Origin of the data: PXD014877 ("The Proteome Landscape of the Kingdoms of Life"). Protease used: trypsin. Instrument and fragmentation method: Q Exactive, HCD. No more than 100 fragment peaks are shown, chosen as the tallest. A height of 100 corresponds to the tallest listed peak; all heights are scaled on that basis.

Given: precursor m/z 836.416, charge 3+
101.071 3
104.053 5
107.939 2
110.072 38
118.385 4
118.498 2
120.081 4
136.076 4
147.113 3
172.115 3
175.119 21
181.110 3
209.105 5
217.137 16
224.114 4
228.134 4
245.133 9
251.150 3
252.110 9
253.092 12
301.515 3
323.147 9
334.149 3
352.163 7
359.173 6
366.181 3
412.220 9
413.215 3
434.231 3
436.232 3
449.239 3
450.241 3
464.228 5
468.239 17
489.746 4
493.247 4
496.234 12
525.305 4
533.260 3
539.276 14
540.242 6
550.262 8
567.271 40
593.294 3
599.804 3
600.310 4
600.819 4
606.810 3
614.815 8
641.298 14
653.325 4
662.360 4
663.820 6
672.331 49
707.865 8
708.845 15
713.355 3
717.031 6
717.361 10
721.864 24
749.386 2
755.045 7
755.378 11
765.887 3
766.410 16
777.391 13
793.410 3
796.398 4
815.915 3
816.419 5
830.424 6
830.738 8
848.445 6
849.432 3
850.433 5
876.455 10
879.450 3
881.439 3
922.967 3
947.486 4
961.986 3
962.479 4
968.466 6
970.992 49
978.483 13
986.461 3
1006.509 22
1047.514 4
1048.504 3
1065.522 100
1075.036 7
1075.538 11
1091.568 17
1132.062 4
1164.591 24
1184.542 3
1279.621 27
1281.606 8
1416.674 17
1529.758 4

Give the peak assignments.
immonium Q = 101.071 | immonium M = 104.053 | immonium H = 110.072 | immonium Y = 136.076 | y1 = 175.119 | int(HA-CO) = 181.110 | int(HA) = 209.105 | a2 = 217.137 | int(NH-CO) = 224.114 | int(LN) = 228.134 | b2 = 245.133 | int(IH) = 251.150 | int(NH) = 252.110 | int(HD) = 253.092 | int(NHA) = 323.147 | int(HDV) = 352.163 | b3 = 359.173 | int(IHD) = 366.181 | int(PSVQ) = 412.220 | int(LNHA) = 436.232 | a4 = 468.239 | b9^2+ = 489.746 | b4 = 496.234 | int(PSVQI) = 525.305 | y9^2+ = 533.260 | a5 = 539.276 | y4 = 540.242 | b5 = 567.271 | b11^2+ = 614.815 | y5 = 653.325 | int(PSVQIH) = 662.360 | b12-NH3^2+ = 663.820 | b12^2+ = 672.331 | y12^2+ = 708.845 | b13-NH3^2+ = 713.355 | y19^3+ = 717.031 | y19^3+ 13C = 717.361 | b13^2+ = 721.864 | y6-NH3 = 749.386 | y20^3+ = 755.045 | y20^3+ 13C = 755.378 | y6 = 766.410 | precursor-NH3^3+ = 830.738 | b8 = 850.433 | y7 = 881.439 | y17-H2O^2+ = 961.986 | y17-NH3^2+ = 962.479 | y8 = 968.466 | y17^2+ = 970.992 | b9 = 978.483 | y18^2+ = 1006.509 | y9-H2O = 1047.514 | y9-NH3 = 1048.504 | y9 = 1065.522 | y19^2+ = 1075.036 | y19^2+ 13C = 1075.538 | b10 = 1091.568 | y20^2+ = 1132.062 | y10 = 1164.591 | y11 = 1279.621 | y12 = 1416.674 | y13 = 1529.758

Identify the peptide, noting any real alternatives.
MLNHAPSVQIHDVPSDLLSYDR, 99%